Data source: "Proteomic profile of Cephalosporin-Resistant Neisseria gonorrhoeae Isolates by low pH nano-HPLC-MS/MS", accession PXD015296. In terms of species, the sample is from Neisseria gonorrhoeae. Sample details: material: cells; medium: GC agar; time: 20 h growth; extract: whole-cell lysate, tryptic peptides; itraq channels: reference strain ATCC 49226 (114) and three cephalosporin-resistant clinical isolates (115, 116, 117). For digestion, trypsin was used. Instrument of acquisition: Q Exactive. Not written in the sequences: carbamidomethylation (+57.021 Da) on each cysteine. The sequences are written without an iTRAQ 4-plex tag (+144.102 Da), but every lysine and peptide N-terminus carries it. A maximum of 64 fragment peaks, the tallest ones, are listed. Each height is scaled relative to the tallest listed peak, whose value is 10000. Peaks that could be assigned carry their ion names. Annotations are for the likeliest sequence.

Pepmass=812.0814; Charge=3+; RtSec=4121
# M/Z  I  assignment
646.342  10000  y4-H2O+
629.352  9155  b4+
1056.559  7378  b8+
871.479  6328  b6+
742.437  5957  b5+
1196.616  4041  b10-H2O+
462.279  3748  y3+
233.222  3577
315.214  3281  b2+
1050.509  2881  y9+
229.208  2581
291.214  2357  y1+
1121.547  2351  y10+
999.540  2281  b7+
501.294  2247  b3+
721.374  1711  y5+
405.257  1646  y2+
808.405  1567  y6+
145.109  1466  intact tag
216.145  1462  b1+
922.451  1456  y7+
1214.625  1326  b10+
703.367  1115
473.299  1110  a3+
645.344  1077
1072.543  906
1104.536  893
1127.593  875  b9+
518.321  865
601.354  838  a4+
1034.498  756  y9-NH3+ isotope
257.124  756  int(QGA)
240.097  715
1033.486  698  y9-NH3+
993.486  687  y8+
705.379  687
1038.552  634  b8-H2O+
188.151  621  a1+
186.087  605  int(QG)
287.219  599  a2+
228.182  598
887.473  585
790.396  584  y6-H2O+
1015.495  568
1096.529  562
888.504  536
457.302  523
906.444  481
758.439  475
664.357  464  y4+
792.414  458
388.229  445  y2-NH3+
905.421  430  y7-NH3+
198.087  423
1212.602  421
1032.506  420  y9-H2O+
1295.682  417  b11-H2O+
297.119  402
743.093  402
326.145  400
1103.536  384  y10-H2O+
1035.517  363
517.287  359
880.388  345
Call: AVWQLEQGASVAGANSGW(+15.99)GNK
Confidence in the match: 0.90
Matched intensity: 81%
Neutral mass: 2433.222 Da
Residues whose order the peaks leave open: none